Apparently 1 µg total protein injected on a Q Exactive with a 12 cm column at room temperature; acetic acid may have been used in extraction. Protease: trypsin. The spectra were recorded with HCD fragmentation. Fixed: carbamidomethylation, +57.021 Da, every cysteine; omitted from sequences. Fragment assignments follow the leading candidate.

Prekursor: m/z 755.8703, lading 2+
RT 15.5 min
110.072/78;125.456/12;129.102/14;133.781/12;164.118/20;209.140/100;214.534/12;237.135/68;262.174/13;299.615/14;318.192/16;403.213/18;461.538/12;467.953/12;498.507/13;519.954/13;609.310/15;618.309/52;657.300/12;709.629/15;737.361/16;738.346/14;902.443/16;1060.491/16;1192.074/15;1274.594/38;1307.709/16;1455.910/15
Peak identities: y6+ = 618.309, y8+ +FH = 902.443, y10+ +SA = 1060.491, y12+ +VD = 1274.594, b2+ +HV = 237.135, b6+ = 609.310, y1-H2O+ = 129.102, y7-H2O+ = 737.361, b3-H2O+ = 318.192, b7-H2O+ = 738.346, a2+ = 209.140, Imm-H = 110.072
Leading candidate: HVVDSAFHPSTGEK
Confidence: 90%
Chemical formula: C66H99N19O22
Intensity explained: 66%
Bonds covered: 4 of 13
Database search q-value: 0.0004